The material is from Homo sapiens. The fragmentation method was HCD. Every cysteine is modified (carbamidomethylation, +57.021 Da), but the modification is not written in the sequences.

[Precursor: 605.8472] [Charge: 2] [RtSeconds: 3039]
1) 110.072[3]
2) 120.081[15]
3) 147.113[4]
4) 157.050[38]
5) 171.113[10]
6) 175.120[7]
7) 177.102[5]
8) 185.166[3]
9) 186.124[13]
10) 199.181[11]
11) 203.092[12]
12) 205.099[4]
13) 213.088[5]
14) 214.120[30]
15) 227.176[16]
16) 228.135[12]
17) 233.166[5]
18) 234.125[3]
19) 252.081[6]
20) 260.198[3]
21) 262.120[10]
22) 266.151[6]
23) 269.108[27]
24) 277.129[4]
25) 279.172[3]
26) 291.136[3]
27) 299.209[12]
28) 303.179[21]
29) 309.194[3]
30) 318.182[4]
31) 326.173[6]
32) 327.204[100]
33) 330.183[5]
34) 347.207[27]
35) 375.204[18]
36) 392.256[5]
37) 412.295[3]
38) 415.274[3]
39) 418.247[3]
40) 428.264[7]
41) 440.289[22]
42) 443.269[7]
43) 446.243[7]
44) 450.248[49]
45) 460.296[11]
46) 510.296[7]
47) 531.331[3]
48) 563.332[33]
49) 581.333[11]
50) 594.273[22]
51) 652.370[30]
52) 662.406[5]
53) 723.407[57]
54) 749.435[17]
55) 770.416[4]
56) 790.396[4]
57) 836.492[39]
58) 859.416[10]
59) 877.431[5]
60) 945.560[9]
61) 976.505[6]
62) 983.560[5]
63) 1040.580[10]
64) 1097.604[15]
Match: LGGFLAAAYSLK
Conf.: confident
Runners-up: none close
Modified residues: none | Chemical formula: C58H91N13O15 | Theoretical neutral mass: 1209.6758 Da | Protein match: 1-acylglycerol-3-phosphate O-acyltransferase ABHD5 (ABHD5, Q8WTS1) | Residues: 154-165 | Species: Homo sapiens | Order taken from the database: Y9-S10
Annotated peaks:
y(1): 147.113
y(2): 260.198
y(4): 510.296
y(5): 581.333
y(6): 652.370
y(7): 723.407
y(8): 836.492
y(9): 983.560
y(10): 1040.580
y(11): 1097.604
b(2): 171.113
b(3): 228.135
b(4): 375.204
a(4): 347.207
AAA internal: 214.120
GGF internal: 262.120
GFL internal: 318.182
LAAA internal: 327.204
Imm-F: 120.081